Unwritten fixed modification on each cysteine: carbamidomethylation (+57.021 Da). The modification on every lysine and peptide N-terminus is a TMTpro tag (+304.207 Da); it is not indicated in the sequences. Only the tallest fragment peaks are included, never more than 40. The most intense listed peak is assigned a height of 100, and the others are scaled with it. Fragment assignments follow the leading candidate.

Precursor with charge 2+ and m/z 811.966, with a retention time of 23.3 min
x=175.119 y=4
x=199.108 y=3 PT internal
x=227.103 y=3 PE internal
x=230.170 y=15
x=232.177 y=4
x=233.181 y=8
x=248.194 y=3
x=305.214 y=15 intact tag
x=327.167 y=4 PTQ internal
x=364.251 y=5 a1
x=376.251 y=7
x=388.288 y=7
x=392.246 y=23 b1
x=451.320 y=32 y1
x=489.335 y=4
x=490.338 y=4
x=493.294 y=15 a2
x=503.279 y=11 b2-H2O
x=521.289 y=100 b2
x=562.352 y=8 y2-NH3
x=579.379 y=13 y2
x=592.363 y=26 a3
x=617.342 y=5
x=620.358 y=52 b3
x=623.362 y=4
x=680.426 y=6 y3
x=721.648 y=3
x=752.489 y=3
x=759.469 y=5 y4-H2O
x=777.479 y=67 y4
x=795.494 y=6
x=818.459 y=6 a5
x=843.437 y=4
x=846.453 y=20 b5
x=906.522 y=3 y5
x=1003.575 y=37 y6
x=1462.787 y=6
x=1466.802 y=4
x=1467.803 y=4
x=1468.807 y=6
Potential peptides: {"SEVPEPTQK": "secure"}
Modified residues: only the fixed ones | Chemical formula: C59[13C]14H121N13[15N]4O23 | Explained intensity: 82% | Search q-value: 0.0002 | Residues the ladder does not order: none

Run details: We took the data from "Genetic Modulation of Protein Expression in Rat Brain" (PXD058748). Sample source (organism): Rattus norvegicus. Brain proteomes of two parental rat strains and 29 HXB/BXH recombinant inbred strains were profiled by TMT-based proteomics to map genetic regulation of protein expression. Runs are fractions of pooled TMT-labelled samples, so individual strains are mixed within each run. Conditions of this sample: material: whole brain. The proteins had been digested by trypsin. Acquired on Orbitrap Fusion with HCD.